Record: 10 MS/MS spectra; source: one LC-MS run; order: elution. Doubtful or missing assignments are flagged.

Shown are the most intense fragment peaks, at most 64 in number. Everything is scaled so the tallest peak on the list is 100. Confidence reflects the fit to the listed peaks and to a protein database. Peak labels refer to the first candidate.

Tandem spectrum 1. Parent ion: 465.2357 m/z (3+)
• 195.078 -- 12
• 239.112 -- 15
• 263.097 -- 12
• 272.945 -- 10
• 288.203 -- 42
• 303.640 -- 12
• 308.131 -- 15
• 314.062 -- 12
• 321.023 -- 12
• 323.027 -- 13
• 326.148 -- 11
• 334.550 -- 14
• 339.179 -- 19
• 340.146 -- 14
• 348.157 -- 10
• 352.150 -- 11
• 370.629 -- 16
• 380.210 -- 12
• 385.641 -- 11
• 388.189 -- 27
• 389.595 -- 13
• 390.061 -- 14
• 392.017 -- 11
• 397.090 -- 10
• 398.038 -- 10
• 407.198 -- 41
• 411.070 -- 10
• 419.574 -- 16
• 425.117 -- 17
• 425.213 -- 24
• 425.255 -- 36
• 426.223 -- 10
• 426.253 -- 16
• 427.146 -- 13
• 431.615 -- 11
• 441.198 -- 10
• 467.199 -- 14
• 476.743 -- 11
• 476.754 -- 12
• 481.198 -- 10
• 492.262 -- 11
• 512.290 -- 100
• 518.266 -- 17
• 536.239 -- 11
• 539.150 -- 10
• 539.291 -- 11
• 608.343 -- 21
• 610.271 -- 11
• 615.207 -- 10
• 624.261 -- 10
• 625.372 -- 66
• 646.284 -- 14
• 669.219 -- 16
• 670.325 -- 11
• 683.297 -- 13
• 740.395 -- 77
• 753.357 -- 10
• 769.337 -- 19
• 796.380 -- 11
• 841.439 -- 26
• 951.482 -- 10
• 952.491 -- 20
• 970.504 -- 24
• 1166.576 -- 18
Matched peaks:
* 239.112 = b2
* 288.203 = y2
* 308.131 = b3-H2O
* 326.148 = b3
* 407.198 = b4-H2O
* 425.213 = b4
* 425.255 = y3
* 476.743 = y8-NH3++
* 512.290 = y4
* 536.239 = b5-NH3
* 608.343 = y5-NH3
* 625.372 = y5
* 740.395 = y6
* 769.337 = b7
* 841.439 = y7
* 951.482 = y8-H2O
* 952.491 = y8-NH3
Possible identities:
1. THSVQTDLSHLR, probability 0.90
Calculated mass: 1392.7110 Da
Precursor mass error: -18.4 ppm
Intensity explained: 47%
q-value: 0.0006
Peptide ends: one end was not made by the enzyme

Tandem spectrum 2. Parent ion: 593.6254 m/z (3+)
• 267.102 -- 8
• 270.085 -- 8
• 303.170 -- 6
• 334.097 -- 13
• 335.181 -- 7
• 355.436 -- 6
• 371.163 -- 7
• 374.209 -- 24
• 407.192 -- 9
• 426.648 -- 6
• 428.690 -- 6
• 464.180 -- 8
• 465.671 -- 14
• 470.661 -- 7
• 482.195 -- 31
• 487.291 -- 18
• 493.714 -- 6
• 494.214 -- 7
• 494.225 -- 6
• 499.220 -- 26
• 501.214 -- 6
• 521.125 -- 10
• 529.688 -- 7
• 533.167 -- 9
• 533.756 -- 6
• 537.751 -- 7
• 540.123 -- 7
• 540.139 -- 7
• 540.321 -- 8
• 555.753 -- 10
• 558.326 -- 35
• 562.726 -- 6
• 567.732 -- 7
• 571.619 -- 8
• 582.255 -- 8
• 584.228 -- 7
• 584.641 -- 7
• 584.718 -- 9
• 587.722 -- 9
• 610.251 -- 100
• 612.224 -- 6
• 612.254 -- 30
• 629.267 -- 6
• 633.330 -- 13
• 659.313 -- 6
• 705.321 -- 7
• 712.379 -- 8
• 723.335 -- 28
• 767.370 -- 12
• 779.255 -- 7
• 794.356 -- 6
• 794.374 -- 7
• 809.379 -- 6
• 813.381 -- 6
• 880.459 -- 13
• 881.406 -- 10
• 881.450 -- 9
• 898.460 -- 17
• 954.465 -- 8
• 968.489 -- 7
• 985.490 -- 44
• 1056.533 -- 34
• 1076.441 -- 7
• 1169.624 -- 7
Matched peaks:
* 267.102 = b2
* 303.170 = y2
* 335.181 = y6-NH3++
* 374.209 = y3
* 464.180 = b4-H2O
* 482.195 = b4
* 487.291 = y4
* 558.326 = y5
* 582.255 = a5
* 610.251 = b5
* 705.321 = b6-H2O
* 723.335 = b6
* 794.374 = b7
* 880.459 = y8-H2O
* 881.406 = b8
* 881.450 = y8-NH3
* 898.460 = y8
* 968.489 = y9-NH3
* 985.490 = y9
* 1056.533 = y10
* 1076.441 = b10-NH3
* 1169.624 = y11
Possible identities:
1. HESQQLASET[Dehydrated]QALAQR, probability 0.60
2. HESQQLASE[Dehydrated]TQALAQR, probability 0.30

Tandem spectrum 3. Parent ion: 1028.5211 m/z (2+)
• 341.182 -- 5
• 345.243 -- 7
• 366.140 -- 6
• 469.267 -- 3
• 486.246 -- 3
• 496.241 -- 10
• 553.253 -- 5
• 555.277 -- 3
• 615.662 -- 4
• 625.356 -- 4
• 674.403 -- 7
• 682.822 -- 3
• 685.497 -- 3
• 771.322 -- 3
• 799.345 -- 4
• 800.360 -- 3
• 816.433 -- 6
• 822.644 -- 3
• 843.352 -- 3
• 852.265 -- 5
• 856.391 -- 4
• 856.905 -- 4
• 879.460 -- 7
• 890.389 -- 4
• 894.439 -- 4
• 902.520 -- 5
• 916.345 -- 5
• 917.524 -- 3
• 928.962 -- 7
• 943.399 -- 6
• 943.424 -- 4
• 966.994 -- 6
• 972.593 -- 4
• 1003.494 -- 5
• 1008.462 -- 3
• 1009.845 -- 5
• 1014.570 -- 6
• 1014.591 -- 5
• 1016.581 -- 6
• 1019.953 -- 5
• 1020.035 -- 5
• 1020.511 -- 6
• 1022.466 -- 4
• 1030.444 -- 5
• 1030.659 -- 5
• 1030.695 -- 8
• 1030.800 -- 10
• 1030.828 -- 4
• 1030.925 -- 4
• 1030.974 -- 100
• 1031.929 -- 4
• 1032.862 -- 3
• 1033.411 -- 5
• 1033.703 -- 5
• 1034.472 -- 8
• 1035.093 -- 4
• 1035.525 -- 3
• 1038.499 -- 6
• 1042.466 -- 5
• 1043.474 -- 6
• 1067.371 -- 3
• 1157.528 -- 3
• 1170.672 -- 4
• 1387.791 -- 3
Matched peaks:
* 341.182 = b4-H2O
* 345.243 = y3
* 496.241 = b5
* 674.403 = y6
* 682.822 = b15-H2O++
* 799.345 = b8
* 856.391 = b18++
* 917.524 = y9
* 943.399 = b10
* 1014.591 = y10
* 1020.035 = precursor-NH3++
* 1042.466 = b11
* 1170.672 = y12
Possible identities:
1. TVASHTSDSGVPSGVTEVVVK, probability 0.85
Calculated mass: 2055.0484 Da
Precursor mass error: -10.1 ppm
Intensity explained: 17%
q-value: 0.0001
Peptide ends: one end was not made by the enzyme

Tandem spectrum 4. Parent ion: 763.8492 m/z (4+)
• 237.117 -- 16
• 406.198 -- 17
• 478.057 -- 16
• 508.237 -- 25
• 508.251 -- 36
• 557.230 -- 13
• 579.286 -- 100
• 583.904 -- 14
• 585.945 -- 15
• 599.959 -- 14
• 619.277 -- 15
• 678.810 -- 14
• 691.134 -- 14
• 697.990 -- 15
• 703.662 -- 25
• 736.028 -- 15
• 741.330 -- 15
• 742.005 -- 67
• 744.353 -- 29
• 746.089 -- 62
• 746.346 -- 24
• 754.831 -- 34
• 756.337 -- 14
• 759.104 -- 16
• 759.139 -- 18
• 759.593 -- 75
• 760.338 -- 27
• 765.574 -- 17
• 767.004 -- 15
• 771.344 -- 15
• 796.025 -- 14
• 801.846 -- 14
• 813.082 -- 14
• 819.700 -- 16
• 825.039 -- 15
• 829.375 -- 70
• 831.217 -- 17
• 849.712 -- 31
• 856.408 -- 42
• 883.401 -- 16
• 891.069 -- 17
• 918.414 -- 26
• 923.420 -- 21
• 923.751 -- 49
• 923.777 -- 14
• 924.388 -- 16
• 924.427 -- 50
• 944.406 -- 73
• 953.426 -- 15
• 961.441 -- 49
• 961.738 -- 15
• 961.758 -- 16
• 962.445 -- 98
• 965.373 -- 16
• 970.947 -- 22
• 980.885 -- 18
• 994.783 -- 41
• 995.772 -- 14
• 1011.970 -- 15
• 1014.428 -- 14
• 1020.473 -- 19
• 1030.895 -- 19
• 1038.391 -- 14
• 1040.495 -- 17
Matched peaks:
* 406.198 = y7-H2O++
* 508.251 = y4
* 557.230 = y9-NH3++
* 579.286 = y5
* 741.330 = b7
* 759.104 = precursor-H2O++++
* 825.039 = b22+++
* 829.375 = y7
* 891.069 = y23+++
* 923.420 = y24+++
* 923.751 = y24+++ isotope
* 944.406 = y8
* 953.426 = y17-NH3++
* 961.441 = b18++
* 961.758 = y25+++
Possible identities:
1. APDPSLC[Carbamidomethyl]HHNLRPTGGPNWDSYATTMR selected as M+1, probability 0.35

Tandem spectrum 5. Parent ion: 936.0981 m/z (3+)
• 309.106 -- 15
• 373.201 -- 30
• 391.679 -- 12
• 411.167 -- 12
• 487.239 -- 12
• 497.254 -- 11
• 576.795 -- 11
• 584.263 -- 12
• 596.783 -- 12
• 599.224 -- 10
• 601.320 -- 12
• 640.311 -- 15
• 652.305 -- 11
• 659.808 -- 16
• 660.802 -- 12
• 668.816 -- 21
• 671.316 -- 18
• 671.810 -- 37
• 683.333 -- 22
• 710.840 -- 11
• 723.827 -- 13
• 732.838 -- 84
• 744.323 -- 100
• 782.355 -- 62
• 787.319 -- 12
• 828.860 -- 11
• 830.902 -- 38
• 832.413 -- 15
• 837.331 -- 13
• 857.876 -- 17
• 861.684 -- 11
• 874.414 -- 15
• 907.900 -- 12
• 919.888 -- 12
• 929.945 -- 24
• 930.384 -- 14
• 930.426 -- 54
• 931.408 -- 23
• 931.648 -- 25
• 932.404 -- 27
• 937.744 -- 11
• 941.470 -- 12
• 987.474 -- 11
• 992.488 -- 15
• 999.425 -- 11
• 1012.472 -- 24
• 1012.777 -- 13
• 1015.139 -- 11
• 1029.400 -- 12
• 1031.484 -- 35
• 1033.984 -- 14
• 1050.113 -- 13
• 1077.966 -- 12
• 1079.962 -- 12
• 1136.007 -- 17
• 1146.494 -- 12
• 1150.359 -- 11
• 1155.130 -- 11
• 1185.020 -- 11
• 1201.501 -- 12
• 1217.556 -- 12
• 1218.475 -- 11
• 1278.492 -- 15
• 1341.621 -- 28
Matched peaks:
* 373.201 = y3
* 391.679 = b7++
* 487.239 = y4
* 659.808 = b13-NH3++
* 671.316 = y11++
* 723.827 = b14-H2O++
* 732.838 = b14++
* 744.323 = y6
* 782.355 = b7
* 830.902 = b16++
* 874.414 = b17++
* 929.945 = b18-NH3++
* 930.426 = y7
* 992.488 = b9
* 1012.472 = y18++
* 1031.484 = b19++
* 1341.621 = y11
Possible identities:
1. C[Carbamidomethyl]LHSVGQPLTGQGEPVSQWPC[Carbamidomethyl]NPEK selected as M+1, probability 0.85
Calculated mass: 2804.3010 Da
Intensity explained: 47%

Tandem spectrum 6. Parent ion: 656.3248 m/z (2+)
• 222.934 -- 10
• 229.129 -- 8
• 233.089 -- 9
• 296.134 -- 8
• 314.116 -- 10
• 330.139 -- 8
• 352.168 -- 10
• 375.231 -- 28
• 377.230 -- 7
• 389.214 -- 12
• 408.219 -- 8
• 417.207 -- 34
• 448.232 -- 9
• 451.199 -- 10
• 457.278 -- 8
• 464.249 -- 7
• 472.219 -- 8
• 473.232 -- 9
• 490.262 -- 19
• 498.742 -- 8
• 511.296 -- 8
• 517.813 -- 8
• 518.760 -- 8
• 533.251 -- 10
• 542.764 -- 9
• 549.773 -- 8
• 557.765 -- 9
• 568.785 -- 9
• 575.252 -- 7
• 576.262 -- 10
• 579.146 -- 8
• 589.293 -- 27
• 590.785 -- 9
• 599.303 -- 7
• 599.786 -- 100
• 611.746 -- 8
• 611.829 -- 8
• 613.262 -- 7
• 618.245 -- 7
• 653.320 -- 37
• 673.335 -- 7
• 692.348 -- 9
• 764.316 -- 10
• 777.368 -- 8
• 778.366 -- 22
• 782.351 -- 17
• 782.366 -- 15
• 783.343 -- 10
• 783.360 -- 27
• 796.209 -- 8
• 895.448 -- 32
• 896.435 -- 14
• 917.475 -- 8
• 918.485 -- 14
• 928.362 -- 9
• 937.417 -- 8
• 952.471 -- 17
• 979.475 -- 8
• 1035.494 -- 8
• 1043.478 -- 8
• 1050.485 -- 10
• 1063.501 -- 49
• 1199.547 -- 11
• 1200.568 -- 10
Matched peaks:
* 375.231 = y3
* 389.214 = a4
* 417.207 = b4
* 448.232 = y7++
* 473.232 = y4-NH3
* 490.262 = y4
* 590.785 = y10-H2O++
* 599.786 = y10++
* 653.320 = y5
* 782.366 = y6
* 895.448 = y7
* 937.417 = b8
* 952.471 = y8
* 1035.494 = y9
Possible identities:
1. LYT[Dehydrated]GLEYDLSR, probability 0.90
Calculated mass: 1310.6507 Da
Precursor mass error: -11.9 ppm
Intensity explained: 39%
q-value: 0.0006

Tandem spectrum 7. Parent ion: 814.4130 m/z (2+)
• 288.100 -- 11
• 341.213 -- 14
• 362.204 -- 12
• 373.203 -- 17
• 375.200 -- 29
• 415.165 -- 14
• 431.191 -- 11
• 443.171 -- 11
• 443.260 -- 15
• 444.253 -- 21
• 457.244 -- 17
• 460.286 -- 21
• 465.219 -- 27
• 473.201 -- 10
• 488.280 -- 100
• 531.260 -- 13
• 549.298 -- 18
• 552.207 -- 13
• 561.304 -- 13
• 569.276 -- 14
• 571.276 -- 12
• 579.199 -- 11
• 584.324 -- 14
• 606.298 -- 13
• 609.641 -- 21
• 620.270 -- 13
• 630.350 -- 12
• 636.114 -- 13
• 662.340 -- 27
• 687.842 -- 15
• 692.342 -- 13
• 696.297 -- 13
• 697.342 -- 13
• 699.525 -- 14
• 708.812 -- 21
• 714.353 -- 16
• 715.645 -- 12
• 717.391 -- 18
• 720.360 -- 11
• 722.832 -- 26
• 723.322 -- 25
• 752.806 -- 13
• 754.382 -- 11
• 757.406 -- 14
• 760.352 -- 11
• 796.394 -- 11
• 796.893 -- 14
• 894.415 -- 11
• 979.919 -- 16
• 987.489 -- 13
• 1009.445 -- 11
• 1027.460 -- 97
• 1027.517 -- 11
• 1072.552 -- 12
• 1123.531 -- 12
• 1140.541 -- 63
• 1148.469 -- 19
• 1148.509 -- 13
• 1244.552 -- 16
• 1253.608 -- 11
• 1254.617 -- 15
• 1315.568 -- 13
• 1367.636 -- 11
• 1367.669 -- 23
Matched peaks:
* 341.213 = int INL
* 375.200 = b3
* 460.286 = a4
* 488.280 = b4
* 662.340 = y7
* 894.415 = y9-H2O
* 1009.445 = y10-H2O
* 1027.460 = y10
* 1123.531 = b10-NH3
* 1140.541 = b10
* 1367.669 = y13
Possible identities:
1. FINLLDSYSSGNIGK, probability 0.90
Calculated mass: 1626.8253 Da
Precursor mass error: -8.5 ppm
Intensity explained: 35%
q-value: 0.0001
Peptide ends: one end was not made by the enzyme

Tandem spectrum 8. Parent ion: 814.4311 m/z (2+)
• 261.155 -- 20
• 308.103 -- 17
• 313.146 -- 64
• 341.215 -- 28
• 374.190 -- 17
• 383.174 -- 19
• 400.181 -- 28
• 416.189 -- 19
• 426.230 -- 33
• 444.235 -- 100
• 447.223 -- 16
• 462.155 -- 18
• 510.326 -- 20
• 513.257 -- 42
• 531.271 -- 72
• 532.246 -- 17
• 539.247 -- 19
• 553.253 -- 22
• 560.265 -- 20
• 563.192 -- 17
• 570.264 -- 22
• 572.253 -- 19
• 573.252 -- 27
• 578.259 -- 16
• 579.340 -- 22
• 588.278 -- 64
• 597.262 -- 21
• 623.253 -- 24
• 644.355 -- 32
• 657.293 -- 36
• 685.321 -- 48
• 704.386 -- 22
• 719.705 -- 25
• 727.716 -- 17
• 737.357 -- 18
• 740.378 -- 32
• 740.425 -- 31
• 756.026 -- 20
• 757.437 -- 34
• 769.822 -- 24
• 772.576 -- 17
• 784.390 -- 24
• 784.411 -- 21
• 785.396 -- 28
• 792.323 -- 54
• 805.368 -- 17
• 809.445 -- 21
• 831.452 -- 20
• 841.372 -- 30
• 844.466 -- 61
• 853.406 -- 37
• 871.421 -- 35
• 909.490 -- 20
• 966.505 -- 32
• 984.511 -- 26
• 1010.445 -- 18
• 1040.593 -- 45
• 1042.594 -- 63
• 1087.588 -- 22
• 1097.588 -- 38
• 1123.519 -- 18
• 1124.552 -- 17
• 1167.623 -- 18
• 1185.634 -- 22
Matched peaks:
* 313.146 = int SQP
* 400.181 = int SPNT
* 426.230 = y4-H2O
* 444.235 = y4
* 510.326 = int PVSIL
* 513.257 = y5-H2O
* 531.271 = y5
* 570.264 = b5-H2O
* 588.278 = b5
* 644.355 = y6
* 685.321 = b6
* 740.425 = y7-NH3
* 757.437 = y7
* 784.390 = b7
* 844.466 = y8
* 853.406 = b8-H2O
* 871.421 = b8
* 966.505 = b9-H2O
* 984.511 = b9
* 1040.593 = y10
* 1097.588 = b10
Possible identities:
1. VLC[Carbamidomethyl]SQPVSILSPNTL, probability 0.90
Calculated mass: 1626.8651 Da
Precursor mass error: -10.7 ppm
Intensity explained: 48%
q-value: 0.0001
Peptide ends: one end was not made by the enzyme

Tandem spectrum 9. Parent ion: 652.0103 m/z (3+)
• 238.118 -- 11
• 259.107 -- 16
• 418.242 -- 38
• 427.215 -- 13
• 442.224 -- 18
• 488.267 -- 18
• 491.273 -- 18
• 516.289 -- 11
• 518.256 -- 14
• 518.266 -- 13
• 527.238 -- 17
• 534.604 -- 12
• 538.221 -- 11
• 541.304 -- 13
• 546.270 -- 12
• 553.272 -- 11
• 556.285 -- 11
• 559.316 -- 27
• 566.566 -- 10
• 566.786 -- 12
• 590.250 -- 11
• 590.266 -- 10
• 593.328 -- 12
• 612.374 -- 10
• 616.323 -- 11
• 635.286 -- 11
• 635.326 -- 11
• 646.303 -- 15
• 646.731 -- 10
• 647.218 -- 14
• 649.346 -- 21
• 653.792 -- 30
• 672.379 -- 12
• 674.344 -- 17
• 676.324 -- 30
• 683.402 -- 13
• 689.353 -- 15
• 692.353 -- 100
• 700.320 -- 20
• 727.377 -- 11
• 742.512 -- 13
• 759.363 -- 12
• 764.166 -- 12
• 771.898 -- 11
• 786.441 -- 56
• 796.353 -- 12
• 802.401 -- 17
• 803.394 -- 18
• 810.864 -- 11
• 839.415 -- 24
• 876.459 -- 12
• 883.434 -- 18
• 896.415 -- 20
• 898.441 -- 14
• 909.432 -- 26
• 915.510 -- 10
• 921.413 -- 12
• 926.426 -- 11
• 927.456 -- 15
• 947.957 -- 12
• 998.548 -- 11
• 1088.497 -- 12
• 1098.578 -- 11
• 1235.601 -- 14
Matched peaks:
* 541.304 = b6-H2O
* 559.316 = b6
* 635.326 = y5
* 674.344 = y6-H2O
* 689.353 = y12-H2O++
* 692.353 = y6
* 786.441 = b8
* 839.415 = y7
* 909.432 = y8-NH3
* 1098.578 = b11-NH3
Possible identities:
1. LGFAGLVQEISFGTTK[Carbamyl]DK, probability 0.20
2. LGFAGLVQEISFGTTKDK[Carbamyl], probability 0.20

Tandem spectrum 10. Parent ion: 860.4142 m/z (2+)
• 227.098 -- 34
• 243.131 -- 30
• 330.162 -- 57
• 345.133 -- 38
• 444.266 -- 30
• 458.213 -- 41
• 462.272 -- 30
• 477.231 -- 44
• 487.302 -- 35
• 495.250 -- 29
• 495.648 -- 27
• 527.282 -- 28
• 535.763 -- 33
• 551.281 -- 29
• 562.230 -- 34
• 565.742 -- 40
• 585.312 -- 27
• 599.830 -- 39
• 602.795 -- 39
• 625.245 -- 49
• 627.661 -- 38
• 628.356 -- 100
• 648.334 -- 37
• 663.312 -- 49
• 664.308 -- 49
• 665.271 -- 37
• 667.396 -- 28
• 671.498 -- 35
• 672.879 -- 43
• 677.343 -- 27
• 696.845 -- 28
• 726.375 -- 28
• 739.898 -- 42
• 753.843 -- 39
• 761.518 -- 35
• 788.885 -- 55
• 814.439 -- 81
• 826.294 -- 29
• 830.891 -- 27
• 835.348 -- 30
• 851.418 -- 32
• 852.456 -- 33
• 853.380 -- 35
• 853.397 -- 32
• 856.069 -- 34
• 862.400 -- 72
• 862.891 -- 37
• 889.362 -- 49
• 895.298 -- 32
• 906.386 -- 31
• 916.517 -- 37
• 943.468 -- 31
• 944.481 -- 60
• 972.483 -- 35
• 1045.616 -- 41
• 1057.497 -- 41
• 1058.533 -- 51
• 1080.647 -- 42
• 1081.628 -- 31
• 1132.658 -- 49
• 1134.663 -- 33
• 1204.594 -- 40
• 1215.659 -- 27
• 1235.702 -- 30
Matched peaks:
* 330.162 = b3
* 602.795 = y10++
* 628.356 = y6
* 663.312 = b5
* 814.439 = y7
* 851.418 = precursor-H2O++
* 889.362 = b7-NH3
* 906.386 = b7
* 943.468 = y8
* 1057.497 = y9
* 1204.594 = y10
Possible identities:
1. TIDWFNEWPAEALK, probability 0.60

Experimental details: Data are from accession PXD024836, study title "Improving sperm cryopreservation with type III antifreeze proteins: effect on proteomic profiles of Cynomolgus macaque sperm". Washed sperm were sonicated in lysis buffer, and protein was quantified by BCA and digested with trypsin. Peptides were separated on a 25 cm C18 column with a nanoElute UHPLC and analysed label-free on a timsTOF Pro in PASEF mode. Sample details: organism: Macaca fascicularis; material: sperm. Cleavage enzyme: trypsin. MS/MS acquired on timsTOF Pro.